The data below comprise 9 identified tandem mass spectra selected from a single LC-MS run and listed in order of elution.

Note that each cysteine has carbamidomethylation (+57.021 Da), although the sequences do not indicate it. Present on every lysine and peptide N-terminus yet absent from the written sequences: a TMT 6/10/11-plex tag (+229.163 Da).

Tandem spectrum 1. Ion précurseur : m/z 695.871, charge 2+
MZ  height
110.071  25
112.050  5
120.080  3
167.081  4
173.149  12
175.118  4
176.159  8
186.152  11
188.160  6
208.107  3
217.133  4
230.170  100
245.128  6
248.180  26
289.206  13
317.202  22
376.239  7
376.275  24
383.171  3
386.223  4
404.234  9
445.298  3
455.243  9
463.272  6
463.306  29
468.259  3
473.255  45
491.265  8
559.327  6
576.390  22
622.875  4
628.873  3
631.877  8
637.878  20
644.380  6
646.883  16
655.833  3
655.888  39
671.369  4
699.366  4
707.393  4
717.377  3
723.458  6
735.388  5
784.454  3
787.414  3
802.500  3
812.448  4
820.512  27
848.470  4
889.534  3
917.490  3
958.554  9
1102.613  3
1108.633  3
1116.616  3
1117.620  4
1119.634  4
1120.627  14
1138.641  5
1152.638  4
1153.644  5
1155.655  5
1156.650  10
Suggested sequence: SSS(+79.97)PFLSK
Confidence in the match: 0.99
Other candidates: none found
Calculated monoisotopic mass: 1389.7311 Da; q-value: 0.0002; Measured neutral mass: 1389.727 Da
Fragment annotation: tag ion (230.170), b3-H3PO4+ (473.255), y2+ (463.306), y5+ (820.512), y1+ (376.275), b1+ (317.202), y3+ (576.390), p-H3PO4++ (646.883), a1+ (289.206), b2+ (404.234), a2+ (376.239), y4+ (723.458), b2-H2O+ (386.223), b5-H3PO4+ (717.377), y6-H3PO4+ (889.534), b7-H3PO4+ (917.490), y2-H2O+ (445.298), imm. F (120.080), y5-H2O+ (802.500)

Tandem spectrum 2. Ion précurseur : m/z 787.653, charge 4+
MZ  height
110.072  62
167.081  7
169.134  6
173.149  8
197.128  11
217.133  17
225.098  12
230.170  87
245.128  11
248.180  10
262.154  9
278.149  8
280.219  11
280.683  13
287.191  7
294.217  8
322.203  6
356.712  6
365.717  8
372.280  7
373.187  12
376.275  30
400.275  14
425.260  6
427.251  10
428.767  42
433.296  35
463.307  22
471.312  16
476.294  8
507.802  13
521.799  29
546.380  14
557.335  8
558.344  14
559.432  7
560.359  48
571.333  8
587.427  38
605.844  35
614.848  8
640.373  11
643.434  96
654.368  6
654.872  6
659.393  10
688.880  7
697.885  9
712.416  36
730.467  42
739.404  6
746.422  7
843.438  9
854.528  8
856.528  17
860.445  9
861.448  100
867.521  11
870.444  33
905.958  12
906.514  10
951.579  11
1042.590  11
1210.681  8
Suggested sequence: KPGDGEVS(+79.97)PSTEDAPFQHSPLGK
Confidence in the match: 0.98
Other candidates: none found
Calculated monoisotopic mass: 3146.5894 Da; Measured neutral mass: 3146.583 Da
Fragment annotation: y4+ (643.434), tag ion (230.170), imm. H (110.072), y5+ (730.467), b4++ (428.767), b1+ (587.427), y2+ (433.296), b8-H3PO4++ (605.844), b13-H3PO4++ (870.444), y1+ (376.275), b6++ (521.799), internal PF-CO (217.133), b4+ (856.528), y3+ (546.380), internal HS (225.098), b14-H3PO4++ (905.958), internal PFQ (373.187), internal PF (245.128), b6+ (1042.590), y6+ (867.521), b10-H3PO4++ (697.885), b7++ (571.333), b1++ (294.217), b8-H3PO4+ (1210.681), a1+ (559.432), b9-H3PO4++ isotope (654.872), y6-H2O++ (425.260), b9-H3PO4++ (654.368)

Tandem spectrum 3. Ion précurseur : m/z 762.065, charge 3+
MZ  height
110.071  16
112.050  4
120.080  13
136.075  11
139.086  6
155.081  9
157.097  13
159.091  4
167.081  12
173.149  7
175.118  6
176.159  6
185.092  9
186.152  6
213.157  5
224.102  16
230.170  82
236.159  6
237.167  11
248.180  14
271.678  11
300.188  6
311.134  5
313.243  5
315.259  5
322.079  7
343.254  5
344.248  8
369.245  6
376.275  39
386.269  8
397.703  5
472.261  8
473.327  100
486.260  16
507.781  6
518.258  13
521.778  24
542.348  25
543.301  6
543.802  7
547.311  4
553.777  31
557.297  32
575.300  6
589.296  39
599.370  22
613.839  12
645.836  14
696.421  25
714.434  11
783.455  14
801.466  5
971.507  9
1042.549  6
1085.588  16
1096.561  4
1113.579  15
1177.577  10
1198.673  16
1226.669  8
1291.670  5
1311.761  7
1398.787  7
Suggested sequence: RPM(+15.99)EFEAALLSPGS(+79.97)PK
Confidence in the match: 0.99
Other candidates: none found
Calculated monoisotopic mass: 2283.1740 Da; Measured neutral mass: 2283.173 Da
Fragment annotation: y2+ (473.327), tag ion (230.170), b8++ (589.296), y1+ (376.275), b7++ (553.777), y3-H3PO4+ (542.348), y5-H3PO4+ (696.421), y4-H3PO4+ (599.370), b8-CH4SO+ (1113.579), y6-H3PO4+ (783.455), b9++ (645.836), b6++ (518.258), imm. F (120.080), internal SP-CO (157.097), internal SP-H2O (167.081), y2++ (237.167), y3-H3PO4++ (271.678), b8+ (1177.577), internal SP (185.092), b6-CH4SO+ (971.507), internal PG (155.081), b9-CH4SO+ (1226.669), b1+ (386.269), internal PGS(+79.97) (322.079), y4-H3PO4++ (300.188), b7-CH4SO+ (1042.549), y5++ (397.703)

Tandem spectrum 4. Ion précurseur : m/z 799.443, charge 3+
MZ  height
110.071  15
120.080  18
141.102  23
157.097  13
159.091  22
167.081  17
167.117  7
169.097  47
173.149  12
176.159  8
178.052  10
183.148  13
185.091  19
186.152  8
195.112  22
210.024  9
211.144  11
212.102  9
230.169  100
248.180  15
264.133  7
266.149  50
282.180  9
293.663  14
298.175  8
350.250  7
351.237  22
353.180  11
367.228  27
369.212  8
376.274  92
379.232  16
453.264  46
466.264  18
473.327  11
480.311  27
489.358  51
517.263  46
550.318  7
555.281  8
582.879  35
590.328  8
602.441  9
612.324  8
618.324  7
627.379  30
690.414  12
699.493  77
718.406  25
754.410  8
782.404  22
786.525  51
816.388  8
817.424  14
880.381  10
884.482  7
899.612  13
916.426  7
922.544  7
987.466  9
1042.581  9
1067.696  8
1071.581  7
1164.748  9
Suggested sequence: M(+15.99)AS(+79.97)PPAPSPAPPAISPIIK
Confidence in the match: 0.99
Other candidates: none found
Calculated monoisotopic mass: 2395.2992 Da; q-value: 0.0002; Measured neutral mass: 2395.307 Da
Fragment annotation: tag ion (230.169), y1+ (376.274), y4+ (699.493), y2+ (489.358), y5+ (786.525), internal PPA (266.149), b3-H3PO4+ (517.263), y9++ (582.879), b6-H3PO4+ (782.404), internal PPAIS (466.264), internal PPAI (379.232), y6+ (899.612), internal PAPS (353.180), b6+ (880.381), y9+ (1164.748), y3+ (602.441), internal PAI (282.180), internal PAIS (369.212), y8+ (1067.696), internal ISP (298.175), y4++ (350.250)

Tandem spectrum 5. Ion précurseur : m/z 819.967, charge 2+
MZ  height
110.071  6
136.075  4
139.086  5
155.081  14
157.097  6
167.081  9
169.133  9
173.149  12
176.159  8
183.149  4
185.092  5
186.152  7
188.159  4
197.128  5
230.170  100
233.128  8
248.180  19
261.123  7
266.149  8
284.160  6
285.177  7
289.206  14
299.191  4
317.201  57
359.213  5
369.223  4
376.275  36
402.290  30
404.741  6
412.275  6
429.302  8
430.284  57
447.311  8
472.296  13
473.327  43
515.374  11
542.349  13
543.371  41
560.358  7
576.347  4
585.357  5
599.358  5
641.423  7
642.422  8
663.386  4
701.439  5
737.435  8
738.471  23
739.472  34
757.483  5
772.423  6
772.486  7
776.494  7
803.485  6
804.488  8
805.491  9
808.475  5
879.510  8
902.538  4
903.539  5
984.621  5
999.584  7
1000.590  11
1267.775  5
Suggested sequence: SILPYPVS(+79.97)PK
Confidence in the match: 0.99
Other candidates: none found
Calculated monoisotopic mass: 1637.9199 Da; Measured neutral mass: 1637.919 Da
Fragment annotation: tag ion (230.170), b1+ (317.201), b2+ (430.284), y2+ (473.327), b3+ (543.371), y1+ (376.275), a2+ (402.290), y5-H3PO4+ (738.471), a1+ (289.206), y3-H3PO4+ (542.349), a3+ (515.374), internal PV-CO (169.133), internal PY-CO (233.128), internal PY (261.123), y4-H3PO4+ (641.423), b2-H2O+ (412.275), b5+ (803.485), internal PV (197.128), imm. Y (136.075)

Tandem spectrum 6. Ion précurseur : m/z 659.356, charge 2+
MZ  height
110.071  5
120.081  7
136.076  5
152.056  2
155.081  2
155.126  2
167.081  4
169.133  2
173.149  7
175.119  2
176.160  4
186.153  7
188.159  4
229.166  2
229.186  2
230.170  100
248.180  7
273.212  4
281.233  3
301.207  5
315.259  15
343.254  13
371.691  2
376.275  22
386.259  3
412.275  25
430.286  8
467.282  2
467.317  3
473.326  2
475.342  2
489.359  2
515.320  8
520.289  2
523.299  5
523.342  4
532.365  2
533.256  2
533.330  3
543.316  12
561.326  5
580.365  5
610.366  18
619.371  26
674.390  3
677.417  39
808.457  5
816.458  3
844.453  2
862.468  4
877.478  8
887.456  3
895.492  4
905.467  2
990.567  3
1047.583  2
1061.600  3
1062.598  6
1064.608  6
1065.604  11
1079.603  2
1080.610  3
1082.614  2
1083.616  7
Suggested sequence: IS(+79.97)MPGFK
Confidence in the match: 0.99
Other candidates: none found
Calculated monoisotopic mass: 1316.6969 Da; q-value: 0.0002; Measured neutral mass: 1316.697 Da
Fragment annotation: tag ion (230.170), y4+ (677.417), b2-H3PO4+ (412.275), y1+ (376.275), p-H3PO4++ (610.366), a1+ (315.259), b1+ (343.254), b3-H3PO4+ (543.316), y6-H3PO4+ (877.478), imm. F (120.081), y5+ (808.457), y3+ (580.365), y2+ (523.342), b6-H3PO4+ (844.453)

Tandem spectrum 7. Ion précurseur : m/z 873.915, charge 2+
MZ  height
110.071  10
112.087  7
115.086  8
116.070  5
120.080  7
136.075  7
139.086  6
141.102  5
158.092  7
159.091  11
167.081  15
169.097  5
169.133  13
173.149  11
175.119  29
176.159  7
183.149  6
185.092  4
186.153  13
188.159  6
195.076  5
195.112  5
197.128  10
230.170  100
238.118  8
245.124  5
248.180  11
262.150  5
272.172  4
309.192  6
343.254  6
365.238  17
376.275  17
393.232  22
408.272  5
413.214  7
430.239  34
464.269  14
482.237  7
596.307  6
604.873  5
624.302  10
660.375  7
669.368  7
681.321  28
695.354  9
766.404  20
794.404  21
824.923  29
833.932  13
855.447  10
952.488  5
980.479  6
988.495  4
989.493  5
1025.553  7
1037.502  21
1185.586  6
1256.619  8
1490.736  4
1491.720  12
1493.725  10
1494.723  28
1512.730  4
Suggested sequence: YACGLWGLS(+79.97)PASR
Confidence in the match: 0.99
Other candidates: none found
Calculated monoisotopic mass: 1745.8163 Da; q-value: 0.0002; Measured neutral mass: 1745.815 Da
Fragment annotation: tag ion (230.170), y4+ (430.239), p-H3PO4++ (824.923), y1+ (175.119), b4+ (681.321), b1+ (393.232), b7+ (1037.502), b5+ (794.404), a5+ (766.404), a1+ (365.238), b2+ (464.269), imm. W (159.091), b3+ (624.302), y8-H3PO4+ (855.447), y12-H3PO4+ (1256.619), y7-H3PO4+ (669.368), y1-NH3+ (158.092), y4-NH3+ (413.214), imm. R-NH3 (112.087), y10-H3PO4+ (1025.553), imm. Y (136.075), b6+ (980.479), a3+ (596.307), y11-H3PO4+ (1185.586), internal PA (169.097), y2+ (262.150), internal PA-CO (141.102), y2-NH3+ (245.124), a6+ (952.488)

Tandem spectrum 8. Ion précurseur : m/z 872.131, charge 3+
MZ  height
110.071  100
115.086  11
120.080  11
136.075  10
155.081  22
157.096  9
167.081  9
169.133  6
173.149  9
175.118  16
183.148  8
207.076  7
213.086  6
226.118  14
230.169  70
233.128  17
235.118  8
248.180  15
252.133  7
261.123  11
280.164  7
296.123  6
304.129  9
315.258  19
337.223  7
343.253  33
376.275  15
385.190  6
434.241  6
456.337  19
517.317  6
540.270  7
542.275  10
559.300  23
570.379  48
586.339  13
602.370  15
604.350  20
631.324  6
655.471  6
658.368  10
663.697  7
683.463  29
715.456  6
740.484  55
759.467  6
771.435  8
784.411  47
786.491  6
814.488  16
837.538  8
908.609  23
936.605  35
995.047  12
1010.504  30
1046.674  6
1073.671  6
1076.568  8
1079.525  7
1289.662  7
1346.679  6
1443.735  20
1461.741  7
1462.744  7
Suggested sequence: IINLGPVHPGPLS(+79.97)PEPQPMGVR
Confidence in the match: 0.99
Other candidates: none found
Calculated monoisotopic mass: 2613.3705 Da; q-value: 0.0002; Measured neutral mass: 2613.371 Da
Fragment annotation: imm. H (110.071), tag ion (230.169), b5+ (740.484), b3+ (570.379), y7+ (784.411), b7+ (936.605), b1+ (343.253), y9+ (1010.504), b4+ (683.463), a7+ (908.609), y5+ (559.300), internal GP (155.081), y14-H3PO4+ (1443.735), a1+ (315.258), b2+ (456.337), y1+ (175.118), internal PQ (226.118), y5-NH3+ (542.275), internal GV (157.096), internal HP (235.118), b6+ (837.538), y12-H3PO4+ (1289.662), internal PGP (252.133), y10-H3PO4+ (1079.525), y10-H3PO4++ (540.270), y13-H3PO4+ (1346.679), b8+ (1073.671), internal PMGV (385.190), a4+ (655.471)

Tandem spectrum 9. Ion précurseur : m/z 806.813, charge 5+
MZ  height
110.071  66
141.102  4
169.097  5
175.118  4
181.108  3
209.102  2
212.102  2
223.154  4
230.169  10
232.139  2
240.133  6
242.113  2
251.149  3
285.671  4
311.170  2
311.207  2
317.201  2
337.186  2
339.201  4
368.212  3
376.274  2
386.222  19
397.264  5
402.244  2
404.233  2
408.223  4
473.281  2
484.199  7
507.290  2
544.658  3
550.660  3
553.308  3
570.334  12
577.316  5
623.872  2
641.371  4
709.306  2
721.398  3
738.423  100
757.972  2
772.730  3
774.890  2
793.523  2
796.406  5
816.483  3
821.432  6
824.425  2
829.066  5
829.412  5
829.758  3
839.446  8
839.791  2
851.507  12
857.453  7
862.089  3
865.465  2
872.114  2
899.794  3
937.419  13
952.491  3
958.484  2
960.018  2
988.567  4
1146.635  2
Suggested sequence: SS(+79.97)PQLDPLRKS(+79.97)PTMEQAVQTASAHLPAPAAVGR
Confidence in the match: 0.85
Other candidates: SS(+79.97)PQLDPLRKSPTMEQAVQT(+79.97)ASAHLPAPAAVGR (0.05); SS(+79.97)PQLDPLRKSPT(+79.97)MEQAVQTASAHLPAPAAVGR (0.05)
Calculated monoisotopic mass: 4029.0314 Da; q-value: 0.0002; Measured neutral mass: 4029.029 Da
Fragment annotation, assuming the first: y8+ (738.423), imm. H (110.071), b2-H3PO4+ (386.222), b6+ (937.419), y6+ (570.334), y9+ (851.507), tag ion (230.169), b6-H3PO4+ (839.446), b2+ (484.199), internal APA (240.133), internal PA (169.097), b17+++ (829.066), y1+ (175.118), y6++ (285.671), internal HL-CO (223.154), internal PAPAA (408.223), y7+ (641.371), internal PA-CO (141.102), y10+ (988.567), internal PQL (339.201), y8-NH3+ (721.398), b18+++ (862.089), internal HL (251.149), y6-NH3+ (553.308), internal AH-CO (181.108), b11-H3PO4++ (865.465), internal PAPAAV (507.290), internal PAPA (337.186), b1+ (317.201), y12+ (1146.635), y4+ (402.244), b4+ (709.306), internal AH (209.102), y2+ (232.139), y5+ (473.281), internal APAA (311.170)

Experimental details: Species of origin: Homo sapiens. Protein digestion was performed with trypsin. Measured on Q Exactive.